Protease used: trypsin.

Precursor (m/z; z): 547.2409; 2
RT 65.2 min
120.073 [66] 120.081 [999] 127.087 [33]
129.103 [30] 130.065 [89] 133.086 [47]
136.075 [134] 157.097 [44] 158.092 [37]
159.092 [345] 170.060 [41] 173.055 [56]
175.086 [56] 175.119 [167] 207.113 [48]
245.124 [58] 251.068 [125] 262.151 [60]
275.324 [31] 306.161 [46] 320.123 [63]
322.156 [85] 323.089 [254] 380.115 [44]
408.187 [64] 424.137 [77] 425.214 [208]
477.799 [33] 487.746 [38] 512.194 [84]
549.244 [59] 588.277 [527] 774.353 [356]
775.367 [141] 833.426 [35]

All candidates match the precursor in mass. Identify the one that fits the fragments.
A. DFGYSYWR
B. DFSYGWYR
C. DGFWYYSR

C, peptide DGFWYYSR. The number of matched b and y ions is 3 for A, 1 for B and 7 for C.

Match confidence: 99%
Ions assigned: 175.12 is y1, 262.15 is y2, 425.21 is y3, 588.28 is y4, 774.35 is y5, 173.06 is b2, 320.12 is b3, 158.09 is y1-NH3, 245.12 is y2-NH3, 408.19 is y3-NH3, 120.08 is Imm-F, 136.08 is Imm-Y, 159.09 is Imm-W